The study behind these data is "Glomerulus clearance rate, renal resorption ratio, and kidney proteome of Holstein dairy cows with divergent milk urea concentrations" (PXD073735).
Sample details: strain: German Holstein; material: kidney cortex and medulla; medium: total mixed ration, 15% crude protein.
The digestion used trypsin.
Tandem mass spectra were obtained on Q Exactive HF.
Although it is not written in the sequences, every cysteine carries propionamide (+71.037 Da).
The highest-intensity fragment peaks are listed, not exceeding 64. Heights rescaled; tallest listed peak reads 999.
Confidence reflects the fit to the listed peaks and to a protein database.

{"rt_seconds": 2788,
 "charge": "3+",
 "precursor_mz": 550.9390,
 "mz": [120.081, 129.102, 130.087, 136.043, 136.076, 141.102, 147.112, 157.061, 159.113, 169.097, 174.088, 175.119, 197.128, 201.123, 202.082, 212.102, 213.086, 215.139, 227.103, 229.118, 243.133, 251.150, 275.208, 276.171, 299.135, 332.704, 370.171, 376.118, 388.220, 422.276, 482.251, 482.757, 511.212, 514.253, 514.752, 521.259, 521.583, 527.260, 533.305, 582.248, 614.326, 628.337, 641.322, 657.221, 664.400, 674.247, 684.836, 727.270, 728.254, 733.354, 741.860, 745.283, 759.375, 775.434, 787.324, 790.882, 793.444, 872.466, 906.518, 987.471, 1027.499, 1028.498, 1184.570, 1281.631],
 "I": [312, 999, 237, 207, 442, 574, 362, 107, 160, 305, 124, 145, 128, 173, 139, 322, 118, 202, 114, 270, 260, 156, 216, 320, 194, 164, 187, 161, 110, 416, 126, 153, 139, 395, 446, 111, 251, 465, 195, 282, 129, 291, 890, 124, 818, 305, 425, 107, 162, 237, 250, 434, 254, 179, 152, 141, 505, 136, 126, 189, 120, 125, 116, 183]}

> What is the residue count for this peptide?
A total of 14 residues.

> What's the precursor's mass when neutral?
It comes to 1649.795 Da, via (m/z − 1.00728) × 3.

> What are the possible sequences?
APNSPDM(+31.99)LEIEFKK, probability 0.85 or something unlisted, probability 0.15

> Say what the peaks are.
  147.11 y1
  275.21 y2
  422.28 y3
  664.40 y5
  332.70 y5^2
  793.44 y6
  906.52 y7
  1184.57 y9
  1281.63 y10
  641.32 y10^2
  684.84 y11^2
  741.86 y12^2
  527.26 y13^3
  169.10 b2
  370.17 b4
  582.25 b6
  745.28 b7
  129.10 y1-H2O
  130.09 y1-NH3
  533.31 y4-H2O
  775.43 y6-H2O
  388.22 y6-H2O^2
  733.35 y12-NH3^2
  727.27 b7-H2O
  728.25 b7-NH3
  141.10 a2
  174.09 int(NS-CO)
  202.08 int(NS)
  212.10 int(PN)
  213.09 int(PD)
  215.14 int(LE-CO)
  243.13 int(LE)
  276.17 int(FK)
  299.14 int(PNS)
  376.12 int(PDM(+31.99))
  511.21 int(PNSPD)
  674.25 int(PNSPDM(+31.99))
  120.08 imm. F